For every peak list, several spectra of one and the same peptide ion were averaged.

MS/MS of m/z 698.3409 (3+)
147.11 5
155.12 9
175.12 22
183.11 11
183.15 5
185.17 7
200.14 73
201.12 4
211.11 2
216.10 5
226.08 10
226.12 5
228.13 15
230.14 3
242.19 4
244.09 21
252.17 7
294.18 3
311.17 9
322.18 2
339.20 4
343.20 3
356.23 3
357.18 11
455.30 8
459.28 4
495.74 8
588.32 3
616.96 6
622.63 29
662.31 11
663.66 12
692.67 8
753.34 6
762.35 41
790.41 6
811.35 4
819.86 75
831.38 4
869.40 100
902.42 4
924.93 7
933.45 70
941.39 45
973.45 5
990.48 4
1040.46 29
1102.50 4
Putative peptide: NIKVDEAGFEAAMEEQRR
Chance of being right: 99%
Mods: none
Calculated monoisotopic mass: 2092.0008 Da
Cleavages seen: 9 of 17
Protein match: Alanine--tRNA ligase (alaS, P00957)
Location: 417-434
Organism: Escherichia coli
Interpreted peaks: 175.12 -> y1, 200.14 -> a2, 211.11 -> b2-NH3, 228.13 -> b2, 230.14 -> y3²⁺, 242.19 -> int IK, 339.20 -> b3-NH3, 343.20 -> int KVD, 356.23 -> b3, 455.30 -> b4, 459.28 -> y3, 495.74 -> y8²⁺, 588.32 -> y4, 622.63 -> y16³⁺, 662.31 -> y11²⁺, 692.67 -> precursor-NH3³⁺, 762.35 -> y13²⁺, 811.35 -> y14-NH3²⁺, 819.86 -> y14²⁺, 831.38 -> y6-NH3, 869.40 -> y15²⁺, 902.42 -> y7-NH3, 924.93 -> y16-NH3²⁺, 933.45 -> y16²⁺, 973.45 -> y8-NH3, 990.48 -> y8, 1102.50 -> y9-NH3

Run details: The sample was sourced from Escherichia coli. Fragmentation by HCD.